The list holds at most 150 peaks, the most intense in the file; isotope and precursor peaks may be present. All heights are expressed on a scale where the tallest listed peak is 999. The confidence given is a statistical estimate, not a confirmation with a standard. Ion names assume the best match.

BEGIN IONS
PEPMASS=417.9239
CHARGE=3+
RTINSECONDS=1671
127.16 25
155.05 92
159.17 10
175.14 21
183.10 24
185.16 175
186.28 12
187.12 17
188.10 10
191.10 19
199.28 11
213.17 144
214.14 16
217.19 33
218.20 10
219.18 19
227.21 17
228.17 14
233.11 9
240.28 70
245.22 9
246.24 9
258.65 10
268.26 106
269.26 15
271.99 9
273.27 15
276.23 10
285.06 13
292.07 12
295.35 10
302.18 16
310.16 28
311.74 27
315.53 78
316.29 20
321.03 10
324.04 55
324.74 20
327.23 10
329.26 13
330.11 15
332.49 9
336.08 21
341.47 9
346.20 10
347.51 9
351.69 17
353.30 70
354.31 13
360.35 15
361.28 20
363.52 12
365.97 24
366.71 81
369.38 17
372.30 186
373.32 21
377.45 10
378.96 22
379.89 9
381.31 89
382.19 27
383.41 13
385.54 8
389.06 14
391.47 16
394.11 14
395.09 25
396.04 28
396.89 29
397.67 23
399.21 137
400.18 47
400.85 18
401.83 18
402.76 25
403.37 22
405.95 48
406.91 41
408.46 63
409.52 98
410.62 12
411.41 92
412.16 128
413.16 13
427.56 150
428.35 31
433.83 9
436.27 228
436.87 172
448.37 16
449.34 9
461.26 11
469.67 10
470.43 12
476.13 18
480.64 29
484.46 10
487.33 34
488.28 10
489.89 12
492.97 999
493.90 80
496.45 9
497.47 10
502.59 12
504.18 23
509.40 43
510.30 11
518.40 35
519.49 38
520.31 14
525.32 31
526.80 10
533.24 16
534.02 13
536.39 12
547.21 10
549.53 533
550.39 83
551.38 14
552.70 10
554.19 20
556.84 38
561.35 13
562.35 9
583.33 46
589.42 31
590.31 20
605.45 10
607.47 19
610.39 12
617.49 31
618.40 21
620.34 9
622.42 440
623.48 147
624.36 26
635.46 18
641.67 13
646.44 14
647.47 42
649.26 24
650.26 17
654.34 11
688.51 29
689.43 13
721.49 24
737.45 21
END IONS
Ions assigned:
  492.97 y8++
  549.53 y9++
  622.42 b6
  436.27 y7++
  372.30 y6++
  623.48 b6 iso1
  399.21 y10+++
  412.16 precursor-H2O+++
  268.26 b3
  155.05 b2
  381.31 b4
  366.71 y9+++
  509.40 b5
  382.19 b4 iso1
  127.16 a2
  175.14 y1
  510.30 b5 iso1
Putative IDs:
1) GPILQLNNVKR, 99%
Elemental formula: C55H98N18O15 | Theoretical neutral mass: 1250.7459 Da | Mass error: +3.2 ppm | Explained intensity: 49% | Bond coverage: 7 of 10 | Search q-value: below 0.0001 | Protein match: Cell surface glycoprotein MUC18 (Mcam, Q9EPF2)

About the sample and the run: Sample origin: Rattus norvegicus. enzyme=trypsin. The instrument in this experiment was Orbitrap Fusion Lumos. Fragment m/z values are accurate only to about 0.5.